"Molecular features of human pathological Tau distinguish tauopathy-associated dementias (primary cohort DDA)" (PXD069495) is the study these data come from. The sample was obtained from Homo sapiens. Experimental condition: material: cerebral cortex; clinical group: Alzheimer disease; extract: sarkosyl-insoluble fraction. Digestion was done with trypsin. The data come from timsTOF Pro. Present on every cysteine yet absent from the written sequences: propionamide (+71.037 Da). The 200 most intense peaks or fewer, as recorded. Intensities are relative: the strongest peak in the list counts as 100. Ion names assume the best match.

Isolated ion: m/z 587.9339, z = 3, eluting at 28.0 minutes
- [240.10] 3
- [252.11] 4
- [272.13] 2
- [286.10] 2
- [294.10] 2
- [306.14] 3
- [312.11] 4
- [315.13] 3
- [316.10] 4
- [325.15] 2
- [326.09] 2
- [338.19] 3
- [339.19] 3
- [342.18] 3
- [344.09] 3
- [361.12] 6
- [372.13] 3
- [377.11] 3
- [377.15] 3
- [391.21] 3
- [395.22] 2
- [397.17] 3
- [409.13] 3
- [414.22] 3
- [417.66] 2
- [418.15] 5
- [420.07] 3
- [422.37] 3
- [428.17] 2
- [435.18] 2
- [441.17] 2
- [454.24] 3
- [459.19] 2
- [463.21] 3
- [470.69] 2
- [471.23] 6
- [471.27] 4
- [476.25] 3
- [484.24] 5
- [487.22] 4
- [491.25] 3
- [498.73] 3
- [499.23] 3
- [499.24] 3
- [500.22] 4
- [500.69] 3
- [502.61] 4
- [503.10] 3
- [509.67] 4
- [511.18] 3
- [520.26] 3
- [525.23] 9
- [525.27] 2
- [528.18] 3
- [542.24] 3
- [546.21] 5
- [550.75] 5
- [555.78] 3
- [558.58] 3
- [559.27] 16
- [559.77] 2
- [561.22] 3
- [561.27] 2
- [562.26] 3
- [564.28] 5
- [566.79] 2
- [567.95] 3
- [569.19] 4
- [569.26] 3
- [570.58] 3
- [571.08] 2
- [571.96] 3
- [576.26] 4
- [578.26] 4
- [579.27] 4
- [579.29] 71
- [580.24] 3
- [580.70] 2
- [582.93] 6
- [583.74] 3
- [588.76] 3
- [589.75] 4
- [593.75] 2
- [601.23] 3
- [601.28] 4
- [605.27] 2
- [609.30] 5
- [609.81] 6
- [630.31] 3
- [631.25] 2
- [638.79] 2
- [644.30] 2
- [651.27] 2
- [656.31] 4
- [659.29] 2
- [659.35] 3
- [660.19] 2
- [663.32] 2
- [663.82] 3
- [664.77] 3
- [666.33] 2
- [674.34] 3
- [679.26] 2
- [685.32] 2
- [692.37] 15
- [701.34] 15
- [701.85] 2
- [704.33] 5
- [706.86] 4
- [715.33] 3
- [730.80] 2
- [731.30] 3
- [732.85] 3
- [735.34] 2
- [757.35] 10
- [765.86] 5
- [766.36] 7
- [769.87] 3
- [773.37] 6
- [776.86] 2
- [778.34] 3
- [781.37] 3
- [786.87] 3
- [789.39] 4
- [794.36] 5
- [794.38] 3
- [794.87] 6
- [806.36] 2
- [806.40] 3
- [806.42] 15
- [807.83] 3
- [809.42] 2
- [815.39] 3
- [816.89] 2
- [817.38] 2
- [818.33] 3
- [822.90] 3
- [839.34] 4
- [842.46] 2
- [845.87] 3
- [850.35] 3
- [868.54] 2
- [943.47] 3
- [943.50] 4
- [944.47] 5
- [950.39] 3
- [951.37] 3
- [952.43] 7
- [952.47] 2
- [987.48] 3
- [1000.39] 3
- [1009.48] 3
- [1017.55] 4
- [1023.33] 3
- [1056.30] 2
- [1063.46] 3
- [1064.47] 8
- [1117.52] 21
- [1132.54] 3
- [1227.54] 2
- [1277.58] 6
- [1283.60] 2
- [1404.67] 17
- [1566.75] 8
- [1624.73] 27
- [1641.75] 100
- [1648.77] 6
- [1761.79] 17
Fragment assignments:
315.13,int EGQ
338.19,y2
361.12,b3
528.18,b5-H2O
546.21,b5
550.75,y9-NH3 2+
559.27,y9 2+
559.77,y9 2+ 13C
561.27,y5-H2O
562.26,y5-NH3
579.29,y5
583.74,b10-NH3 2+
663.82,y11-H2O 2+
692.37,y6
701.34,y12 2+
757.35,y13-NH3 2+
765.86,y13 2+
766.36,y13 2+ 13C
789.39,y7-NH3
794.36,y14 2+
806.42,y7
943.47,y8
1117.52,y9
Likeliest peptide: CGEGQVCHNLPGSYR
Posterior probability: 99%
Also possible: n/a
Chemical formula: C72H112N24O24S2
Share of listed intensity explained: 27%
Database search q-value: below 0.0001
Protein: Fibulin-2 (FBLN2, P98095)
Residues: 869-883
Measured neutral mass: 1760.780 Da
Residues the ladder does not order: G4-Q5, P11-S13, Y14-R15